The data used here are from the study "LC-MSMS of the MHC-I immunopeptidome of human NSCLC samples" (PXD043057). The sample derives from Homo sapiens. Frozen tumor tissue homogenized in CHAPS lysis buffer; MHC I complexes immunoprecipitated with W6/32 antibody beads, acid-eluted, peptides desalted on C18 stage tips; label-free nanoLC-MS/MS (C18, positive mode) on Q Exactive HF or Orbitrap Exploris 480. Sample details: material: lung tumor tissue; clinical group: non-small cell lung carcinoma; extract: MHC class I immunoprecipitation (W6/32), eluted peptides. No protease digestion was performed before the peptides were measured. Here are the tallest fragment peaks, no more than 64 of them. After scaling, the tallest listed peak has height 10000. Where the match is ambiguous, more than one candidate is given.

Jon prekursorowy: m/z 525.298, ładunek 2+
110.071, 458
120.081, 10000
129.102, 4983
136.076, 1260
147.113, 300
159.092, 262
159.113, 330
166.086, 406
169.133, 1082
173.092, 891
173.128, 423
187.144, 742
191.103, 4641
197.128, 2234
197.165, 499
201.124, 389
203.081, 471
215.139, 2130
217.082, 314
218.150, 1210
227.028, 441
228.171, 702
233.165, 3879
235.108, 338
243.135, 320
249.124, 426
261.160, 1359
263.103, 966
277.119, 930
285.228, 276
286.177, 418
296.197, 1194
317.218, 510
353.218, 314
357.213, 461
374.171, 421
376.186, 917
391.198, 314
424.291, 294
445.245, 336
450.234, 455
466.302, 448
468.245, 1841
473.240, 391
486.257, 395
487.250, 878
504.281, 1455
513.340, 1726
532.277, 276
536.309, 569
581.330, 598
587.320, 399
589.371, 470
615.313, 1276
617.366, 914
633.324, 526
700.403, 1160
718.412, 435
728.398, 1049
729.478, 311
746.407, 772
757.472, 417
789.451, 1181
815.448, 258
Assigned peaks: y2 +TA (191.103), b2 +EI (243.135), b4 +KD (486.257), b5 +F (633.324), b6 +L (746.407), y2-H2O (173.092), y3-H2O (286.177), y7-H2O (789.451), b3-H2O (353.218), b4-H2O (468.245), b5-H2O (615.313), b6-H2O (728.398), a2 (215.139), a6 (718.412), internal IKD (357.213), internal DFL (376.186), internal KDF (391.198), internal IKDF (504.281), Imm-F (120.081)
Rank 1: EIKDFLLTA (0.98)
Modifications: none
Formula: C49H80N10O15
Matched intensity: 44%
Backbone bonds with an ion: 5 of 8
Neutral mass: 1048.581 Da